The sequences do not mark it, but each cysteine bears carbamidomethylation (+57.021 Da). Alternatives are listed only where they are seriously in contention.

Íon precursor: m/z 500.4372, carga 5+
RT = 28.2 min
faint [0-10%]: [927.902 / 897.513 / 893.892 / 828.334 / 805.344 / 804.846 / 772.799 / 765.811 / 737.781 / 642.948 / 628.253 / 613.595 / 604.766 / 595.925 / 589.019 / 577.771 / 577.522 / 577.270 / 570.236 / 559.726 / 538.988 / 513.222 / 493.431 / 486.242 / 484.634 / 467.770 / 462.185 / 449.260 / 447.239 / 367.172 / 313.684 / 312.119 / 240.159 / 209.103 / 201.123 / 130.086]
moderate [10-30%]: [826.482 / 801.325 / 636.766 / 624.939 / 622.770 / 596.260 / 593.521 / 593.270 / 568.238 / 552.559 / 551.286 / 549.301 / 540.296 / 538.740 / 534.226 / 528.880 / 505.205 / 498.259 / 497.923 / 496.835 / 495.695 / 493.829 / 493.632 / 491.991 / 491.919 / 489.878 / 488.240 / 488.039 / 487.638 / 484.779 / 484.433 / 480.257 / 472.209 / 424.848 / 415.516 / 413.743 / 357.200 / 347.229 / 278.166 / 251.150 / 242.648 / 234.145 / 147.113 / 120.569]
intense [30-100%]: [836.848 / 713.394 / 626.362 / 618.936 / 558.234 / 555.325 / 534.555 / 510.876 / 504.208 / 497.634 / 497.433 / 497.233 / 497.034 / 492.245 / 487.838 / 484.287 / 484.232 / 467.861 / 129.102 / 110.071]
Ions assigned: 147.11 y1, 234.15 y2, 347.23 y3, 484.29 y4, 242.65 y4++, 555.33 y5, 278.17 y5++, 626.36 y6, 313.68 y6++, 713.39 y7, 357.20 y7++, 826.48 y8, 413.74 y8++, 897.51 y9, 449.26 y9++, 484.78 y10++, 549.30 y11++, 497.92 y14+++, 534.23 b4, 504.21 b8++, 568.24 b9++, 636.77 b10++, 424.85 b10+++, 467.86 b11+++, 765.81 b12++, 510.88 b12+++, 801.33 b13++, 534.56 b13+++, 836.85 b14++, 558.23 b14+++, 595.93 b15+++, 624.94 b16+++, 129.10 y1-H2O, 130.09 y1-NH3, 540.30 y11-H2O++, 495.70 b8-NH3++, 559.73 b9-NH3++, 628.25 b10-NH3++, 828.33 b14-NH3++, 927.90 b16-H2O++, 487.64 prec-CH4SO^5, 496.84 prec-H2O^5, 497.03 prec-NH3^5, 201.12 internal LS, 209.10 internal AH, 251.15 internal HL, 367.17 internal SAAH, 110.07 imm H, 487.84 prec-CH4SO^5 13C, 488.04 prec-CH4SO^5 13C2, 488.24 prec-CH4SO^5 13C3, 497.23 prec-NH3^5 13C, 497.43 prec-NH3^5 13C2, 497.63 prec-NH3^5 13C3, 498.26 y14+++ 13C, 596.26 b15+++ 13C
Peptide: KM[Oxidation]EESRDDQHEEAALSAAHLSK
How sure: 99%
Could also be: none
PTMs: oxidation on M2 | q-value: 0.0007 | Protein's organism: Caenorhabditis elegans

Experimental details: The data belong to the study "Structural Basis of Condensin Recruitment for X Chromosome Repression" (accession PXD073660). The biological material was derived from Caenorhabditis elegans. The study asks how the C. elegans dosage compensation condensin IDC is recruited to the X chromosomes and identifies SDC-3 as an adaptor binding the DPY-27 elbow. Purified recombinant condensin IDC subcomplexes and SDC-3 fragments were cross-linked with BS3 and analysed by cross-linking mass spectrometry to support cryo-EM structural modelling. Sample conditions: treatment: BS3 cross-linking; dose: 0.5 mM BS3; extract: in-gel trypsin digest of cross-linked bands. Proteolysis: trypsin. For these measurements the instrument was Orbitrap Ascend.